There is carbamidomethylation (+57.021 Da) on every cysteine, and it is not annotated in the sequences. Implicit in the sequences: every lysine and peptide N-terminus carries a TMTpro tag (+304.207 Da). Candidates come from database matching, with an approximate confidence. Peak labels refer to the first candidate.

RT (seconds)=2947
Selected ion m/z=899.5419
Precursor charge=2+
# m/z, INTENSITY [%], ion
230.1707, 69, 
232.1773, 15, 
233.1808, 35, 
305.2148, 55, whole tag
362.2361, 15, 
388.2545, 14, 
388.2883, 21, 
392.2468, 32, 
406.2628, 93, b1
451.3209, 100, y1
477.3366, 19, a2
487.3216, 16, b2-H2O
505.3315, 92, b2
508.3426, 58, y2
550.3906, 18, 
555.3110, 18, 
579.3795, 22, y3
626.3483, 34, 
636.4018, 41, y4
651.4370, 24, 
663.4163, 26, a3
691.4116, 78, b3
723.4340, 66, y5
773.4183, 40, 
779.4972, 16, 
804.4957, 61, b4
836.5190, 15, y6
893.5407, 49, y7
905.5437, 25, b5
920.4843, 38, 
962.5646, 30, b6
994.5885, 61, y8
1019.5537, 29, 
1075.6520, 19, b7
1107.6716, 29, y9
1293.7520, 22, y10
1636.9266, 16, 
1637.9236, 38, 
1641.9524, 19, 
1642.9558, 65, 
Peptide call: TVWLTGLSGAGK 99%
Chemical formula: C70[13C]14H138N16[15N]4O22
Mass error: +2.6 ppm
Intensity explained: 64%
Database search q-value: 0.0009
Cleavage: one end was not made by the enzyme
Residues the ladder does not order: none

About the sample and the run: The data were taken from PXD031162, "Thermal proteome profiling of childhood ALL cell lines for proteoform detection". This one is from Homo sapiens. Sample details: material: cells; health: childhood B cell precursor acute lymphoblastic leukemia; extract: soluble protein after heat treatment; fraction: 56. The proteins were cleaved with trypsin. The fragmentation method was HCD, and the measurements were made on Q Exactive HF.